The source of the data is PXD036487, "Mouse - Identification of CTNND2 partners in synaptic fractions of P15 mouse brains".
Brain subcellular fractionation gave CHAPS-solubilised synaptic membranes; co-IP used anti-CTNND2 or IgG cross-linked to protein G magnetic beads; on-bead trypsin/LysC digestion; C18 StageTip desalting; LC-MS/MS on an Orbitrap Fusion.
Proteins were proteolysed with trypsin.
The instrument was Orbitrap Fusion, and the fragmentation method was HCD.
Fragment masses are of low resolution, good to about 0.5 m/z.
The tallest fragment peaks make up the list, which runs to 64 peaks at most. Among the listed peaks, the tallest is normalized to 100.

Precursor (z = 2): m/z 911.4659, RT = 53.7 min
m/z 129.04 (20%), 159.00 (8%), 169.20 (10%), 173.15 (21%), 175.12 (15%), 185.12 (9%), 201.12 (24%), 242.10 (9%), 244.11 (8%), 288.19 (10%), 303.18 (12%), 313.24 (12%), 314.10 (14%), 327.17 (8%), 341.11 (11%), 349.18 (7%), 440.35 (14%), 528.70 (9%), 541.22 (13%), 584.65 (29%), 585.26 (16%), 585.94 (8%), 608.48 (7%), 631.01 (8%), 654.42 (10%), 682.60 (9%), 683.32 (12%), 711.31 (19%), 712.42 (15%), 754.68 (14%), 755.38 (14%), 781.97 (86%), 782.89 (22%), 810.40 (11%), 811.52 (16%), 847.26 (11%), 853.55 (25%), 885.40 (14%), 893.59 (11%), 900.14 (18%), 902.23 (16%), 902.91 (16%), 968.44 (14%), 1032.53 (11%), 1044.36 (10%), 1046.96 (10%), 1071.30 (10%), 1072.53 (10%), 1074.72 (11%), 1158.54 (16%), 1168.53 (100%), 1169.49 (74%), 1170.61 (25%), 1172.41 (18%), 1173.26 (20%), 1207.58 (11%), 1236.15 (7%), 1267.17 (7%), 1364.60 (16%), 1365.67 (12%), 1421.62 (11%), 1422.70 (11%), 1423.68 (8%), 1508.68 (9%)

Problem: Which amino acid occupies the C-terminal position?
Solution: The residue is arginine (R).

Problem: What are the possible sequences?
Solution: SLLSGPVPGEASWTHQR
ID confidence: very high

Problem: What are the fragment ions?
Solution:
175.12 y1
303.18 y2
541.22 y4
885.40 y7
1168.53 y10
1364.60 y12
1421.62 y13
711.31 y13++
1508.68 y14
811.52 y15++
201.12 b2
314.10 b3
654.42 b7
173.15 a2
440.35 y3 or b5-H2O
159.00 immonium W
1169.49 y10 M+1
1365.67 y12 M+1
1422.70 y13 M+1

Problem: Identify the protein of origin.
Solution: WD repeat-containing protein 91 (Wdr91, Q7TMQ7), residues 314 to 330.